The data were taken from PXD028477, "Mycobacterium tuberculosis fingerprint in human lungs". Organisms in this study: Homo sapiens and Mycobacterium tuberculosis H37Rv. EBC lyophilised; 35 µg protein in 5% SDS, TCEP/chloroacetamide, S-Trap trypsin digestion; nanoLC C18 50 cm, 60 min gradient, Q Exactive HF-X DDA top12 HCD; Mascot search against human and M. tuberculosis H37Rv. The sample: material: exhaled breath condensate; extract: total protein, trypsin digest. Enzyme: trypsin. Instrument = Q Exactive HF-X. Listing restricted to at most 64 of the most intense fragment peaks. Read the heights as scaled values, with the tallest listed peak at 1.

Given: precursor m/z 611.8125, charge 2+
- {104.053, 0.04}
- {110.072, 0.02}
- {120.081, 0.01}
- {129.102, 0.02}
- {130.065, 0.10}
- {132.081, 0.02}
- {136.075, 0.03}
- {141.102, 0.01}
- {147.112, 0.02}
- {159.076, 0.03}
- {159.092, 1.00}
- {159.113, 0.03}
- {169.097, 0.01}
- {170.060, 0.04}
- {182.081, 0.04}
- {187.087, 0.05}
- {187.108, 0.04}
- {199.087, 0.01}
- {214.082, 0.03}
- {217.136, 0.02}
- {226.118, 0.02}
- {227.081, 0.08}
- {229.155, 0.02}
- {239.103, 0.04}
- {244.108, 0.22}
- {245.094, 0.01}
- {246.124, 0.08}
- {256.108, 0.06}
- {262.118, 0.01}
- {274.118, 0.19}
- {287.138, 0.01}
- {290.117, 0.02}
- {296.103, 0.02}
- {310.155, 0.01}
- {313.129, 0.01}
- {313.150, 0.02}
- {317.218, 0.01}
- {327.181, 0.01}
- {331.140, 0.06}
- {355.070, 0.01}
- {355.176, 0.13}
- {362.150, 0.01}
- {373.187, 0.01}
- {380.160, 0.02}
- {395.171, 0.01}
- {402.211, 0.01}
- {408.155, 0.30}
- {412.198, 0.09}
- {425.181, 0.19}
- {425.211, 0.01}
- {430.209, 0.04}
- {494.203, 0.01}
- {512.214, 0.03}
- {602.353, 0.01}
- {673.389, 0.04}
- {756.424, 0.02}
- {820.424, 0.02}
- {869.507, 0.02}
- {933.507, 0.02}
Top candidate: SAMLM[+15.9949]AGLDGIK
Confidence: 0.90
Theoretical neutral mass: 1221.6097 Da
Precursor error: +0.6 ppm
Intensity explained: 8%
Cleavages seen: 7 of 11
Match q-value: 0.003
Protein: Glutamine synthetase (glnA1, P9WN39)
Specificity: one end was not made by the enzyme
Ion assignments:
imm. M: 104.053
y7: 673.389
b2: 159.076
y8: 820.424
y9: 933.507
y1: 147.112
b3: 290.117
y1-H2O: 129.102
y8-CH4SO: 756.424
y9-CH4SO: 869.507
y6: 602.353
y3: 317.218